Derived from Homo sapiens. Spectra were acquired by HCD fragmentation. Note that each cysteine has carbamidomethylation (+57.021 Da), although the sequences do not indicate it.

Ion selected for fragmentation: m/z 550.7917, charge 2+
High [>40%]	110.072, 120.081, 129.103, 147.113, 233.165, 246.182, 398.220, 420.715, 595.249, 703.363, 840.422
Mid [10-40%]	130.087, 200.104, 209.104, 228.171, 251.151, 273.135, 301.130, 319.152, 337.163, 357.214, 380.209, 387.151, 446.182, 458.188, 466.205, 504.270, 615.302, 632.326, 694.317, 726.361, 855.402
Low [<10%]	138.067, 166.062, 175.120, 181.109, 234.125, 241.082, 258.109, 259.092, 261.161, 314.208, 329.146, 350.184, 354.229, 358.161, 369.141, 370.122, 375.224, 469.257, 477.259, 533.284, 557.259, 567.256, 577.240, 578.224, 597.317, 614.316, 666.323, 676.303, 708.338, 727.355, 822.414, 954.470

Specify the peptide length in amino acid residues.
Residues: 9.

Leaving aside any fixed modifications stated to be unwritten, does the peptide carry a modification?
No, nothing to report.

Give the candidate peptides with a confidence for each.
FLHAQEEVK [secure]

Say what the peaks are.
147.11: y1 | 246.18: y2 | 375.22: y3 | 504.27: y4 | 632.33: y5 | 703.36: y6 | 840.42: y7 | 420.72: y7^2 | 477.26: y8^2 | 261.16: b2 | 398.22: b3 | 469.26: b4 | 597.32: b5 | 726.36: b6 | 855.40: b7 | 954.47: b8 | 129.10: y1-H2O | 130.09: y1-NH3 | 228.17: y2-H2O | 357.21: y3-H2O | 614.32: y5-H2O | 615.30: y5-NH3 | 822.41: y7-H2O | 380.21: b3-H2O | 233.17: a2 | 181.11: internal HA-CO | 200.10: internal AQ | 209.10: internal HA | 241.08: internal EE-H2O | 251.15: internal LH | 258.11: internal QE | 259.09: internal EE | 329.15: internal AQE | 337.16: internal HAQ | 358.16: internal EEV | 369.14: internal QEE-H2O | 387.15: internal QEE | 458.19: internal AQEE | 466.21: internal HAQE | 110.07: immonium H | 120.08: immonium F